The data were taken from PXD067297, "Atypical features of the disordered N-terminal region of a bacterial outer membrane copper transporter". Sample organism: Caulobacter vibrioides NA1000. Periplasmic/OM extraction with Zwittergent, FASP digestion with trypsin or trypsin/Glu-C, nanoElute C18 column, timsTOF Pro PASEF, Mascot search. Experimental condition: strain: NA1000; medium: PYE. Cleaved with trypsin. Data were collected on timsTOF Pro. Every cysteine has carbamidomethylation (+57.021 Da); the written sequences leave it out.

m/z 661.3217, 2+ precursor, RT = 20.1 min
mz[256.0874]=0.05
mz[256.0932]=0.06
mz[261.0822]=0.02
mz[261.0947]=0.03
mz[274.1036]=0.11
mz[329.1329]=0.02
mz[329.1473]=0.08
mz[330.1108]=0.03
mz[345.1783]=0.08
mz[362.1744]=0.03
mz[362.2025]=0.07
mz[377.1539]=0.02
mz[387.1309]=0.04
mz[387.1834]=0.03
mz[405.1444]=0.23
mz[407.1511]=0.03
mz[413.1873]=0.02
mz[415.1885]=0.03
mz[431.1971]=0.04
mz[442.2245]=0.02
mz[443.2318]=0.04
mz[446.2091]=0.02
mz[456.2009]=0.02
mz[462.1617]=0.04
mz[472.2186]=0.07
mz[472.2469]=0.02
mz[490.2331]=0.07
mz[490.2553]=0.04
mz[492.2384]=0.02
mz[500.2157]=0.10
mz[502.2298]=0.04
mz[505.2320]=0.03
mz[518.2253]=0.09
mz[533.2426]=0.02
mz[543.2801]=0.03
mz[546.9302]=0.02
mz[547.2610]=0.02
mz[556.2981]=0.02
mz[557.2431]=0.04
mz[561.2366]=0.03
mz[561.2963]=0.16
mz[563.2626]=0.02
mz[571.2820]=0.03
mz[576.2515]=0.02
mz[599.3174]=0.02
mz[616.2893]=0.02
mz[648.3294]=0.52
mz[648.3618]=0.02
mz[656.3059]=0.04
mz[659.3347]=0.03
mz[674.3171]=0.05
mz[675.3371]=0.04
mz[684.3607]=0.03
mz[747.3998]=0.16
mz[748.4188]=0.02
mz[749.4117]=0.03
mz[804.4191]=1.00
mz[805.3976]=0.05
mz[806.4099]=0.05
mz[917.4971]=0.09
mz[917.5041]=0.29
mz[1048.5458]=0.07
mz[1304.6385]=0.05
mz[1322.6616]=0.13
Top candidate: GSEMIGVSAQQSK (prob. 99%)
Modified residues: none | Molecular formula: C53H92N16O21S | Theoretical neutral mass: 1320.6344 Da | Mass error: -4.2 ppm | Cleavages seen: 8 of 12 | Stretches of unproven order: G1-E3, Q11-K13
Ions assigned:
256.0932 → b3-H2O
274.1036 → b3
345.1783 → y3-NH3
362.2025 → y3
387.1309 → b4-H2O
405.1444 → b4
431.1971 → EMIG internal
472.2469 → y4-H2O
490.2331 → a5
490.2553 → y4
500.2157 → b5-H2O
518.2253 → b5
543.2801 → y5-H2O
557.2431 → b6-H2O
561.2963 → y5
648.3294 → y6
656.3059 → b7-H2O
674.3171 → b7
747.3998 → y7
804.4191 → y8
917.5041 → y9
1048.5458 → y10